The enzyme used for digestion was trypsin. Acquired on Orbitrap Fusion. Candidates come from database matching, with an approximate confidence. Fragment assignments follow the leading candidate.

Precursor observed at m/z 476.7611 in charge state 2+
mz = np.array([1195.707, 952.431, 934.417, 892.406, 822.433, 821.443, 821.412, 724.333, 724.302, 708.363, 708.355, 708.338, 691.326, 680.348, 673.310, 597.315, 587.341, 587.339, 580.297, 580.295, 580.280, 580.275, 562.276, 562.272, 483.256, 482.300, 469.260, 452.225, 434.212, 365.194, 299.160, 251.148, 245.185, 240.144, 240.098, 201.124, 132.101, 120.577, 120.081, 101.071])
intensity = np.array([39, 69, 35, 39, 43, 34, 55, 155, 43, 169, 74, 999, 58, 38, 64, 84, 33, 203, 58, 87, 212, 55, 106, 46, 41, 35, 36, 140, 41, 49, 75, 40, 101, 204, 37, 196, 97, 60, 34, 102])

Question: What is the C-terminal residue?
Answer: L/I (leucine or isoleucine).

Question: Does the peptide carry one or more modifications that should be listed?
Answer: No.

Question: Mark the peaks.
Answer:
- y1 +L, 132.101
- y2 +L, 245.185
- b2 +HL, 251.148
- b4 +GG, 365.194
- b5 +S, 452.225
- b6 +Q, 580.280
- b7 +Q, 708.338
- b8 +L, 821.412
- b5-H2O, 434.212
- b6-H2O, 562.272
- a7, 680.348
- immonium Q, 101.071

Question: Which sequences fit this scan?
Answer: HLGGSQQLL (99%)